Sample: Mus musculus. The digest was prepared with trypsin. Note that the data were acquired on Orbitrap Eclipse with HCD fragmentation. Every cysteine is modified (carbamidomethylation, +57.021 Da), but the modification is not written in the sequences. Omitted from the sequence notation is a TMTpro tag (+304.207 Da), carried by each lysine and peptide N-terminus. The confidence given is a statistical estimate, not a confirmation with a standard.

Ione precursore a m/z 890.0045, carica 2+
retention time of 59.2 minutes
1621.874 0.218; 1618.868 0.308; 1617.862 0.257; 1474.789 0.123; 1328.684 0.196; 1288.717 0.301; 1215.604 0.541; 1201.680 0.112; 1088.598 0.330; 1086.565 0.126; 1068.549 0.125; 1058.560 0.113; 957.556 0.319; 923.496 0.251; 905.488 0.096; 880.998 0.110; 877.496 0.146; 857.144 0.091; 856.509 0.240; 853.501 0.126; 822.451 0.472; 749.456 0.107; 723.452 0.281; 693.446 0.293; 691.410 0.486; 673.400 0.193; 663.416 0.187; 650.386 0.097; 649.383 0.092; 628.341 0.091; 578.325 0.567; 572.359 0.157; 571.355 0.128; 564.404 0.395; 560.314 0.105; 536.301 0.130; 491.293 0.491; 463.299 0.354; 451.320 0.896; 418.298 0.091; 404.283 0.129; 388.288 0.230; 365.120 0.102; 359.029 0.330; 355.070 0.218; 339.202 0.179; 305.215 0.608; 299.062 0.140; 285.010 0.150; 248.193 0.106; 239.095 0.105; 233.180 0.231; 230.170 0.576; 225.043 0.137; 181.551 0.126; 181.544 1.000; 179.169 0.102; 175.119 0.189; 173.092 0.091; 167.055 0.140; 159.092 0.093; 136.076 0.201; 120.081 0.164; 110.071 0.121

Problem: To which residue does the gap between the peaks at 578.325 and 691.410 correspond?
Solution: The separation is 113.085, consistent with leucine or isoleucine (L/I) at residue mass 113.084.

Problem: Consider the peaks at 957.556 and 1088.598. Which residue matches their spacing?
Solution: Difference 131.042, in line with methionine (M) (residue mass 131.040).

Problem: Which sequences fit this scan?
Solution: WSIMTYELK
Reliability: 0.99

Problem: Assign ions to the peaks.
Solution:
136.076 → Imm-Y
159.092 → Imm-W
305.215 → tag ion
451.320 → y1
463.299 → a1
491.293 → b1
560.314 → b2-H2O
564.404 → y2
578.325 → b2
663.416 → a3
673.400 → b3-H2O
691.410 → b3
693.446 → y3
822.451 → b4
856.509 → y4
880.998 → prec-H2O^2
905.488 → b5-H2O
923.496 → b5
957.556 → y5
1058.560 → a6
1068.549 → b6-H2O
1086.565 → b6
1088.598 → y6
1201.680 → y7
1215.604 → b7
1288.717 → y8
1328.684 → b8